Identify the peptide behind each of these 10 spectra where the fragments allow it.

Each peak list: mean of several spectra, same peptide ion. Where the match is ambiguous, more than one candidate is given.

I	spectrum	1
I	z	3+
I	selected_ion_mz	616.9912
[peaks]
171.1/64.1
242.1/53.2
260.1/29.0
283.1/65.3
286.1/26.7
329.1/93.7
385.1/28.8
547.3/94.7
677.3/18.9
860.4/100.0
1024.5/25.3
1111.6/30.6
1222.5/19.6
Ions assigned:
| m/z | ion |
|---|---|
| 260.1 | y_2 +IK |
| 547.3 | y_5 +ESA |
| 860.4 | y_8 +EAL |
| 329.1 | b_4 |
| 242.1 | y_2-H2O |
Putative peptide: EAGAIVPTSYEALESAIK
Assignment confidence: weak
Could also be: none found

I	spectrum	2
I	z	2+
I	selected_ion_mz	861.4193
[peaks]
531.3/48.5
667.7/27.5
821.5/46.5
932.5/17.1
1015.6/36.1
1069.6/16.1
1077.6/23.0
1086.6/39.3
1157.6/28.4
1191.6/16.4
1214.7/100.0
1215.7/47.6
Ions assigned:
| m/z | ion |
|---|---|
| 531.3 | y_5 |
| 1015.6 | y_9 |
| 1086.6 | y_10 +A |
| 1157.6 | y_11 +A |
| 1214.7 | y_12 +G |
| 821.5 | b_8 |
| 1077.6 | b_10 +QQ |
| 1191.6 | b_11 +N |
| 1069.6 | y_10-NH3 |
| 932.5 | b_9-NH3 |
| 1215.7 | y_12 M+1 |
Putative peptide: ELQHGAANQQNAGQQK
Assignment confidence: strong
Could also be: none found
Elemental formula: C69H112N26O26; Residues the ladder does not order: E1-H4, A12-K16

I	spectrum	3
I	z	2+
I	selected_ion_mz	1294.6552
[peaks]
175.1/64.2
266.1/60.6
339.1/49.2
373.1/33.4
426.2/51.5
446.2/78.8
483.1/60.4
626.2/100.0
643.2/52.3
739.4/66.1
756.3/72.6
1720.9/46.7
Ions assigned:
| m/z | ion |
|---|---|
| 446.2 | y_4 |
| 643.2 | b_7 |
| 756.3 | b_8 +L |
| 339.1 | b_4-H2O |
| 626.2 | b_7-NH3 |
| 739.4 | b_8-NH3 |
Putative peptide: DLGADNGLIGQFGVGFYSAFLVAEK
Assignment confidence: weak
Could also be: none found

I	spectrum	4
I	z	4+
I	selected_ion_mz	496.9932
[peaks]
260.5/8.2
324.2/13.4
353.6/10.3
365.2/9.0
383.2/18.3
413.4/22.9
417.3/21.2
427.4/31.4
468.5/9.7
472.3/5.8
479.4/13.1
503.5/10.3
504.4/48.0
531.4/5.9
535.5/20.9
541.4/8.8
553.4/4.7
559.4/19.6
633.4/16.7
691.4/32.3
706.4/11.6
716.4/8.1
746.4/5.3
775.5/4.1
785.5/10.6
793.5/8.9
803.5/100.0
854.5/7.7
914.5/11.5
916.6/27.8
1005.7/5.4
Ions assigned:
| m/z | ion |
|---|---|
| 417.3 | y_3 +LER |
| 504.4 | y_4 +S |
| 633.4 | y_5 +E |
| 803.5 | y_7 +LG |
| 916.6 | y_8 +I |
| 479.4 | y_13 3+ |
| 541.4 | y_14 3+ +W |
| 535.5 | b_9 2+ |
| 914.5 | b_8-H2O |
| 746.4 | a_6 |
Putative peptide: DTFWHSSAHILGESLER
Assignment confidence: strong
Could also be: none found
Elemental formula: C88H129N25O28; Residues the ladder does not order: D1-F3, H5-H9, L11-G12, L15-R17

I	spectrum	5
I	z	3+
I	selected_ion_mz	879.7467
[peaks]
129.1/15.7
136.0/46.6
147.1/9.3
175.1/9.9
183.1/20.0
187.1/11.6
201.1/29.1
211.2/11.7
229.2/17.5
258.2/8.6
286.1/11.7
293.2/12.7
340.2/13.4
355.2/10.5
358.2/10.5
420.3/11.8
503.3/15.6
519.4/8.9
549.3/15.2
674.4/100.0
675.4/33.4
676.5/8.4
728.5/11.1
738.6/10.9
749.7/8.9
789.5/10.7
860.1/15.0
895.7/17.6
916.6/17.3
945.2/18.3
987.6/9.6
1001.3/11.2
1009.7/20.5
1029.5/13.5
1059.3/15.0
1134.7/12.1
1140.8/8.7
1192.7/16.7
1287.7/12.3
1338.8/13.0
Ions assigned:
| m/z | ion |
|---|---|
| 175.1 | y_1 +R |
| 674.4 | y_5 |
| 789.5 | y_6 +D |
| 987.6 | y_8 +VV |
| 1134.7 | y_9 +F |
| 1338.8 | y_11 +GF |
| 738.6 | y_12 2+ +H |
| 860.1 | y_15 2+ +GAD |
| 895.7 | y_16 2+ +A |
| 945.2 | y_17 2+ +V |
| 1009.7 | y_18 2+ +E |
| 1059.3 | y_19 2+ +V |
| 1140.8 | y_20 2+ +Y |
| 229.2 | b_2 +EV |
| 358.2 | b_3 +E |
| 749.7 | b_6 +YVE |
| 286.1 | y_2-H2O |
| 211.2 | b_2-H2O |
| 340.2 | b_3-H2O |
| 503.3 | b_4-H2O |
| 1029.5 | b_10-H2O |
| 201.1 | a_2 |
| 136.0 | Y immonium |
| 675.4 | y_5 M+1 |
Putative peptide: EVEYVEVAGADHGFFVVDPWSER
Assignment confidence: very strong
Could also be: none found
Elemental formula: C121H169N29O38; Residues the ladder does not order: E1-V2, G9-D11, G13-F14, P19-E22

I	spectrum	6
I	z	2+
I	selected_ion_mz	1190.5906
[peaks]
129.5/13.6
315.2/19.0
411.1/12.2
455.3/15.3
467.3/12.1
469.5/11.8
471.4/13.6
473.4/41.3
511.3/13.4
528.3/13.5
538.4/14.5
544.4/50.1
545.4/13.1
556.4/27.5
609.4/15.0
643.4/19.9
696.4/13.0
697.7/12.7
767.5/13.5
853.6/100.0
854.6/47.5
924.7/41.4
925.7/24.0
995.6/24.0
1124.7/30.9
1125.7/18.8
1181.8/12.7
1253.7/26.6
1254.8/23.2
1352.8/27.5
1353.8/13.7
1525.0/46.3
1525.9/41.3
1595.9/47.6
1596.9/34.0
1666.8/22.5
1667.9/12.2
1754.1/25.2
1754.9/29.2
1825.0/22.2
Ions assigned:
| m/z | ion |
|---|---|
| 473.4 | y_5 |
| 544.4 | y_6 +A |
| 643.4 | y_7 +V |
| 853.6 | y_9 +PL |
| 924.7 | y_10 +A |
| 995.6 | y_11 +A |
| 1124.7 | y_12 +E |
| 1253.7 | y_13 +E |
| 1352.8 | y_14 +V |
| 1525.0 | y_16 +GD |
| 1595.9 | y_17 +A |
| 1666.8 | y_18 +A |
| 1754.1 | y_19 +S |
| 1825.0 | y_20 +A |
| 315.2 | b_4 |
| 556.4 | b_7 +AGL |
| 455.3 | y_5-H2O |
| 538.4 | b_7-H2O |
| 609.4 | b_8-H2O |
| 696.4 | b_9-H2O |
| 767.5 | b_10-H2O |
| 528.3 | a_7 |
| 1181.8 | precursor-H2O 2+ |
| 545.4 | y_6 M+1 |
| 854.6 | y_9 M+1 |
| 925.7 | y_10 M+1 |
| 1125.7 | y_12 M+1 |
| 1254.8 | y_13 M+1 |
| 1353.8 | y_14 M+1 |
| 1525.9 | y_16 M+1 |
| 1596.9 | y_17 M+1 |
| 1667.9 | y_18 M+1 |
| 1754.9 | y_19 M+1 |
Putative peptide: AGADAGLASAAGDVEEAAPLVAGPGSR
Assignment confidence: very strong
Could also be: none found
Elemental formula: C99H162N30O38; Residues the ladder does not order: A1-D4, A5-L7, G12-D13, P19-L20, G23-R27

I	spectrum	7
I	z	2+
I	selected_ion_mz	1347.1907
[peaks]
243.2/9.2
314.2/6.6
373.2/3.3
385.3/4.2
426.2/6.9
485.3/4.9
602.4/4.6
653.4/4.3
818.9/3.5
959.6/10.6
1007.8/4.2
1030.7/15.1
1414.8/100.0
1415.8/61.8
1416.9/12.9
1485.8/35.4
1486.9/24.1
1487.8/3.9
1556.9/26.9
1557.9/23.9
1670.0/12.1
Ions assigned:
| m/z | ion |
|---|---|
| 602.4 | y_6 |
| 959.6 | y_10 |
| 1030.7 | y_11 +A |
| 1414.8 | y_15 |
| 1485.8 | y_16 +A |
| 1556.9 | y_17 +A |
| 1670.0 | y_18 +L |
| 314.2 | b_3 +ANQ |
| 426.2 | b_4-NH3 |
| 1415.8 | y_15 M+1 |
| 1486.9 | y_16 M+1 |
| 1557.9 | y_17 M+1 |
Putative peptide: ANQELEPLELAAPSTVAAAQSTGTAPR
Assignment confidence: strong
Could also be: none found
Elemental formula: C114H189N33O42; Residues the ladder does not order: A1-Q3, E4-E9, P13-V16, A18-S21, T22-R27

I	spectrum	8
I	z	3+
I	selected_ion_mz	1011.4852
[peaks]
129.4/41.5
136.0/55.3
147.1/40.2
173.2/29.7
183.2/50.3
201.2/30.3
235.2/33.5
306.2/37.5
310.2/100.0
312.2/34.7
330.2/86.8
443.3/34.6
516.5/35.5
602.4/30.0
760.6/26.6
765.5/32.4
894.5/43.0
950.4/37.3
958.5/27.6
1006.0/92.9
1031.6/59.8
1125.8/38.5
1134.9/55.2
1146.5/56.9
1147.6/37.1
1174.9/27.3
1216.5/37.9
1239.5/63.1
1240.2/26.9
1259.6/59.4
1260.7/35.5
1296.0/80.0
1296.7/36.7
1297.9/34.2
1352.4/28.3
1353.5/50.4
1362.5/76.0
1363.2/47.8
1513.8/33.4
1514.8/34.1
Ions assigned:
| m/z | ion |
|---|---|
| 147.1 | y_1 +K |
| 310.2 | y_2 +Y |
| 602.4 | y_4 +YE |
| 765.5 | y_5 +Y |
| 894.5 | y_6 +E |
| 1031.6 | y_7 +H |
| 516.5 | y_7 2+ |
| 1146.5 | y_8 +D |
| 1259.6 | y_9 +L |
| 760.6 | y_11 2+ +FL |
| 1174.9 | y_18 2+ |
| 1239.5 | y_19 2+ +E |
| 1296.0 | y_20 2+ +I |
| 1352.4 | y_21 2+ +I |
| 201.2 | b_2 +EA |
| 330.2 | b_3 +E |
| 443.3 | b_4 +I |
| 1513.8 | b_13 |
| 1134.9 | b_19 2+ |
| 1216.5 | b_20 2+ +Y |
| 1362.5 | b_22 2+ +YE |
| 183.2 | b_2-H2O |
| 312.2 | b_3-H2O |
| 173.2 | a_2 |
| 136.0 | Y immonium |
| 1147.6 | y_8 M+1 |
| 1260.7 | y_9 M+1 |
| 1514.8 | b_13 M+1 |
Putative peptide: EAEIIEVSRDELEFLLDHEYYEYK
Assignment confidence: very strong
Could also be: none found
Elemental formula: C138H202N30O47; Residues the ladder does not order: E1-A2, V7-E13, F14-L15, Y21-E22

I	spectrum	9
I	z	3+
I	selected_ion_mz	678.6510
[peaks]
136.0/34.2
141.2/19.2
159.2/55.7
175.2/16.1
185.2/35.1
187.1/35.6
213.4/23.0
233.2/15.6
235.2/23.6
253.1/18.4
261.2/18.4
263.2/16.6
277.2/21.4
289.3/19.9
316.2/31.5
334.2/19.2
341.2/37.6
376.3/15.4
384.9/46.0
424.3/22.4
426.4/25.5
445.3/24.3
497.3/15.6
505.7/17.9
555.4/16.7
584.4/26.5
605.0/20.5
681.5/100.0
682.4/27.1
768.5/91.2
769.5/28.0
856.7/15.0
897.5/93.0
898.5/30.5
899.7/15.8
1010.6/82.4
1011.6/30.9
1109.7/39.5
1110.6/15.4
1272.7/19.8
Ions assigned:
| m/z | ion |
|---|---|
| 175.2 | y_1 +R |
| 289.3 | y_3 +GG |
| 426.4 | y_4 +H |
| 497.3 | y_5 +A |
| 584.4 | y_6 +S |
| 681.5 | y_7 +P |
| 341.2 | y_7 2+ |
| 768.5 | y_8 +S |
| 384.9 | y_8 2+ |
| 897.5 | y_9 +E |
| 1010.6 | y_10 +I |
| 1109.7 | y_11 +V |
| 555.4 | y_11 2+ |
| 1272.7 | y_12 +Y |
| 187.1 | b_2 +AD |
| 316.2 | b_3 +E |
| 505.7 | y_10 2+ or y_14-H2O 3+ |
| 136.0 | Y immonium |
| 159.2 | W immonium |
| 682.4 | y_7 M+1 |
| 898.5 | y_9 M+1 |
| 1011.6 | y_10 M+1 |
| 1110.6 | y_11 M+1 |
Putative peptide: ADEWM[+15.9949]LYVIESPSAHGGR
Assignment confidence: strong
Could also be: ADEW[+15.9949]MLYVIESPSAHGGR [very weak]
Elemental formula: C89H132N24O29S; Residues the ladder does not order: A1-D2, W4-L6

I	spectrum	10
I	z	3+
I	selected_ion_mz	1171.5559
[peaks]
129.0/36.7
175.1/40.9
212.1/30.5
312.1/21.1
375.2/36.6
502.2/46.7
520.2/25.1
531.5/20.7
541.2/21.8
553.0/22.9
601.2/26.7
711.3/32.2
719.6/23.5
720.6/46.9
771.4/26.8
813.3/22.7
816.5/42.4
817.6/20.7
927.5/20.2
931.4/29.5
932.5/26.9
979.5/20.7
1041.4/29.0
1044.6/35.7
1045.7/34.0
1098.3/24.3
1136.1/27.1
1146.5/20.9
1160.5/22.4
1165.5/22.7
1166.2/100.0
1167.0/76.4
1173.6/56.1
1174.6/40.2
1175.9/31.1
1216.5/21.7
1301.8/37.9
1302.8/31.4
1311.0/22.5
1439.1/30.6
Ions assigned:
| m/z | ion |
|---|---|
| 175.1 | y_1 +R |
| 531.5 | y_5 |
| 816.5 | y_8 +TAI |
| 931.4 | y_9 +D |
| 1044.6 | y_10 +I |
| 1173.6 | y_11 +Q[+0.9840] |
| 720.6 | y_13 2+ +HE |
| 813.3 | y_15 2+ +DA |
| 927.5 | y_17 2+ +LD |
| 1041.4 | y_19 2+ +NN |
| 1439.1 | y_26 2+ |
| 520.2 | b_4-NH3 |
| 1216.5 | b_10-NH3 |
| 1165.5 | precursor-H2O 3+ |
| 817.6 | y_8 M+1 |
| 1174.6 | y_11 M+1 |
Putative peptide: C[+57.0215]FQTVTC[+57.0215]HQAVVNNLDDAHEQ[+0.9840]IDTAIATALR
Assignment confidence: strong
Could also be: none found
Elemental formula: C147H234N44O52S2; Residues the ladder does not order: C1-V5, T6-V12, L15-D16, D17-A18, H19-E20, T24-I26, A27-L30

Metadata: Sample from Zea mays. Fragment ions were generated by HCD. Fragment masses are of low resolution, good to about 0.5 m/z.